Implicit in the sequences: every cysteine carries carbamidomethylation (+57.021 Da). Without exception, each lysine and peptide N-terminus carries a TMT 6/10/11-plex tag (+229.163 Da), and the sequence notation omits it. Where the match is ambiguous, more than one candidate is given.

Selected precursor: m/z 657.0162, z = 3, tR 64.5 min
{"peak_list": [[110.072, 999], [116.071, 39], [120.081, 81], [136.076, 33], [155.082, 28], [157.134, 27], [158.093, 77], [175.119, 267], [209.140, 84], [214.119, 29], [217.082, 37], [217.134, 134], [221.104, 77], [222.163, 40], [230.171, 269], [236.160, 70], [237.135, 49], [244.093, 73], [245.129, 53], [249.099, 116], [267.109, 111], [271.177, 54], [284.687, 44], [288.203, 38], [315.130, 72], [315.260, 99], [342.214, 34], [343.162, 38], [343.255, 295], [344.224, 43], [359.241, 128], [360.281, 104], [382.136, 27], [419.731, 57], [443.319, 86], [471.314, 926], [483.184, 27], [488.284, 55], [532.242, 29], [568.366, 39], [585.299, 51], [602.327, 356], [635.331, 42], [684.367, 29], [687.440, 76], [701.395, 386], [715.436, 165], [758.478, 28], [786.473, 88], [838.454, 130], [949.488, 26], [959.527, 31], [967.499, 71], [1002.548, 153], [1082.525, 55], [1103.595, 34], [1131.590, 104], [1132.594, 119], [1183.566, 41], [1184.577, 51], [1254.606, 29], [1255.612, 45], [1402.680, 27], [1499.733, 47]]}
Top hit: LQPFATDEHVNEALR
Assignment confidence: 0.99
Mods: only the fixed ones
Molecular formula: C84[13C]4H138N23[15N]O27
Share of listed intensity explained: 91%
Bond coverage: 14 of 14
Protein: DNA replication licensing factor Mcm5 (Mcm5, Q9VGW6)
Taxon: Drosophila melanogaster
Measured neutral mass: 1968.027 Da
Peak identities: 110.072 (Imm-H) | 120.081 (Imm-F) | 158.093 (y1-NH3) | 175.119 (y1) | 209.140 (internal HV-CO) | 214.119 (internal VN) | 217.082 (internal TD) | 217.134 (internal PF-CO) | 230.171 (whole tag) | 237.135 (internal HV) | 244.093 (internal NE) | 245.129 (internal PF) | 249.099 (internal EH-H2O) | 267.109 (internal EH) | 271.177 (y2-NH3) | 288.203 (y2) | 315.130 (internal NEA) | 315.260 (a1) | 342.214 (y3-NH3) | 343.162 (internal VNE) | 343.255 (b1) | 359.241 (y3) | 382.136 (internal DEH) | 419.731 (y7(2+)) | 443.319 (a2) | 471.314 (b2) | 483.184 (internal TDEH) | 488.284 (y4) | 532.242 (internal PFATD) | 568.366 (b3) | 585.299 (y5-NH3) | 602.327 (y5) | 684.367 (b10(2+)) | 687.440 (a4) | 701.395 (y6) | 715.436 (b4) | 758.478 (a5) | 786.473 (b5) | 838.454 (y7) | 949.488 (y8-H2O) | 967.499 (y8) | 1002.548 (b7) | 1082.525 (y9) | 1103.595 (a8) | 1131.590 (b8) | 1132.594 (b8+i) | 1183.566 (y10) | 1184.577 (y10+i) | 1254.606 (y11) | 1255.612 (y11+i)

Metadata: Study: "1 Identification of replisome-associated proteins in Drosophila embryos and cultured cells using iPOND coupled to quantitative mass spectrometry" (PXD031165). Sample: Drosophila melanogaster. Sample details: extract: iPOND streptavidin pull-down of EdU-labelled nascent chromatin; multiplexed conditions: EdU pulse and thymidine chase replicates. Digestion enzyme: trypsin. Fragmentation = HCD.